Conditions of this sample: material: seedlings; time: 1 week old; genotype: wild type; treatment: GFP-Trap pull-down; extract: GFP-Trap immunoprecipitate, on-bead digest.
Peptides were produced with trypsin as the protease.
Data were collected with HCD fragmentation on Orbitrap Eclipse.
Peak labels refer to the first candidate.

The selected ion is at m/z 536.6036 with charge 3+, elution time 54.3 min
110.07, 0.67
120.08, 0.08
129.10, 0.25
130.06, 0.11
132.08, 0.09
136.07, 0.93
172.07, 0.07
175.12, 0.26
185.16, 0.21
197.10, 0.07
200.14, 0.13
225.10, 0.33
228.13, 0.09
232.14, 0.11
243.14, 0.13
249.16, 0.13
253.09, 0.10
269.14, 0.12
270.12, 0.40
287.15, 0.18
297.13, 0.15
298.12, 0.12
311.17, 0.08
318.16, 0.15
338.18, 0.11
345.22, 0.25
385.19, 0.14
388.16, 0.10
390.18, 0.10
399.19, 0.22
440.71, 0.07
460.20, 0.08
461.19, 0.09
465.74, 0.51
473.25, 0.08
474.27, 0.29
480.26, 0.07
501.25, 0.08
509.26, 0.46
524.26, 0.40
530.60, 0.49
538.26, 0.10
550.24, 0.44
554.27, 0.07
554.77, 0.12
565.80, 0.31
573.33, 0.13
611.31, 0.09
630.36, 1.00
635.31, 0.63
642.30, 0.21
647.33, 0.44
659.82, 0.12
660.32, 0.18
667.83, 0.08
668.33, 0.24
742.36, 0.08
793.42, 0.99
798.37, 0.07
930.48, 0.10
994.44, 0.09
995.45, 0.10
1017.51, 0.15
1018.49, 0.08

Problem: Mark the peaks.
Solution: y1 = 175.12; y2 = 232.14; y3 = 345.22; y4 = 474.27; y5 = 573.33; y6 = 630.36; y7 = 793.42; y8 = 930.48; y8++ = 465.74; y9 = 1017.51; y9++ = 509.26; y10++ = 565.80; y11++ = 647.33; b2-H2O = 297.13; b2-NH3 = 298.12; b3-H2O = 460.20; b3-NH3 = 461.19; b5-H2O = 660.32; b6-H2O++ = 399.19; a2 = 287.15; prec-H2O+++ = 530.60; SH-CO internal = 197.10; SH internal = 225.10; LSH internal = 338.18; SHY internal = 388.16; YLSH internal = 501.25; H immonium = 110.07; Y immonium = 136.07

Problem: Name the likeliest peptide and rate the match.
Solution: QWYLSHYGVELGR - high, 99%

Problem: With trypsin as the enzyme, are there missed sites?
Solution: None present.

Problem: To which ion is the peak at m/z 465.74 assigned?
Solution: Ion: y8++. m/z: 465.74. Corresponds to the last 8 residues (HYGVELGR), charge 2+.

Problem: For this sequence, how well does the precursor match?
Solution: Referenced to the computed m/z of 536.6037, the error is -0.2 ppm.